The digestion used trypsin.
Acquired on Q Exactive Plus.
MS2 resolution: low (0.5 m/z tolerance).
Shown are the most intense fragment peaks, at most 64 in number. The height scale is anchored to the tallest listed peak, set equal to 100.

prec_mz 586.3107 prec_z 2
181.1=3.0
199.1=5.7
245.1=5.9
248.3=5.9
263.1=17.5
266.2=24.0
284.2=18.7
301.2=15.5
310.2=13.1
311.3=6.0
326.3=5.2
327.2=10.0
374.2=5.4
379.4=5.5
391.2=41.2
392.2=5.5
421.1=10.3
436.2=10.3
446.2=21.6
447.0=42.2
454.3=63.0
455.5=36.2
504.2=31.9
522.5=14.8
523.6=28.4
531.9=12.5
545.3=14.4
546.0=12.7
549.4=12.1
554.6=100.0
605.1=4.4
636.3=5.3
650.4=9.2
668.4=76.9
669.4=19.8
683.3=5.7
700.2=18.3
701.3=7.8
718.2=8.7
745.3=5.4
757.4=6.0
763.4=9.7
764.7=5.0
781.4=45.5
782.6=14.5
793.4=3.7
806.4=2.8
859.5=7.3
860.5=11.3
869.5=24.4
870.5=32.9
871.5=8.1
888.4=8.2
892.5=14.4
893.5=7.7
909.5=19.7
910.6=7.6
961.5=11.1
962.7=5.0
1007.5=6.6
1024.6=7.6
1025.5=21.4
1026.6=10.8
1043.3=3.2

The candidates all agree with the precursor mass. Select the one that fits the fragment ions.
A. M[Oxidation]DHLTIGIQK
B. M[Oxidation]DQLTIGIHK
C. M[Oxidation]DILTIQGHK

Chosen: B (M[Oxidation]DQLTIGIHK).

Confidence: 99%
Fragment matches:
m/z 245.1: b2-H2O+
m/z 263.1: b2+
m/z 266.2: y2-H2O+
m/z 284.2: y2+
m/z 374.2: b3-NH3+
m/z 391.2: b3+ or y7++
m/z 436.2: y4-H2O+
m/z 454.3: y4+
m/z 504.2: b4+
m/z 605.1: b5+
m/z 650.4: y6-H2O+
m/z 668.4: y6+
m/z 669.4: y6+ iso1
m/z 700.2: b6-H2O+
m/z 718.2: b6+
m/z 757.4: b7-H2O+
m/z 781.4: y7+
m/z 782.6: y7+ iso1
m/z 870.5: b8-H2O+
m/z 871.5: b8-H2O+ iso1
m/z 888.4: b8+
m/z 892.5: y8-NH3+
m/z 893.5: y8-NH3+ iso1
m/z 909.5: y8+
m/z 910.6: y8+ iso1
m/z 1024.6: y9+
m/z 1025.5: b9+
m/z 1026.6: b9+ iso1